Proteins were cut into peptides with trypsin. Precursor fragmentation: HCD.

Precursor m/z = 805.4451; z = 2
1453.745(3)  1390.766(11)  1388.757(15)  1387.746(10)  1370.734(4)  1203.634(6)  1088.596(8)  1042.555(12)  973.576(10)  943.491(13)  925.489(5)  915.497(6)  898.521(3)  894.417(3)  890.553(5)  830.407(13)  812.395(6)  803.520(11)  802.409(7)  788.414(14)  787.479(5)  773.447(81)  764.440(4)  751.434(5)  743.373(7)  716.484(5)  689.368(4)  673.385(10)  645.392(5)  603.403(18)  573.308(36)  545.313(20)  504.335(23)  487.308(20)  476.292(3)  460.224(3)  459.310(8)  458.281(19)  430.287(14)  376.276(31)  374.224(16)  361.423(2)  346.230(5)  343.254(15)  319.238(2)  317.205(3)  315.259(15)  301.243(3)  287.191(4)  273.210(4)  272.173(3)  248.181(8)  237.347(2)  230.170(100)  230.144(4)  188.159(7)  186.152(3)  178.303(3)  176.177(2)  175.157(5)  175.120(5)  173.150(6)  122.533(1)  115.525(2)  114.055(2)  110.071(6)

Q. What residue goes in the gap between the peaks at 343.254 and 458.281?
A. For a gap of 115.027, the match is aspartate (D), with residue mass 115.027.

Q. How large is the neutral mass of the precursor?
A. The neutral mass is 1608.876 Da, from (m/z − 1.00728) × 2.

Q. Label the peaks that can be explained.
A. y1 = 376.276, y2 = 504.335, y3 = 603.403, y4 = 716.484, y5 = 803.520, y6 = 890.553, b1 = 343.254, b2 = 458.281, b3 = 573.308, y2-17 = 487.308, b5-64 = 743.373, b6-64 = 830.407, b7-64 = 943.491, a1 = 315.259, a2 = 430.287, a3 = 545.313, precursor-64(2+) = 773.447, whole tag = 230.170

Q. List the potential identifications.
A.
* [+229.1629]-LDDM[+15.9949]SSIVQK[+229.1629], near certain

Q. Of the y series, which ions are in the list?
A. y1, y2, y3, y4, y5 and y6.

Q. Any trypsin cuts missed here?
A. No site was missed.

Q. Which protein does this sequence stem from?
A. Nuclear RNA export factor 1 (NXF1, Q9UBU9, Homo sapiens), residues 280 to 289; the same sequence is also encoded elsewhere (other genes: 1).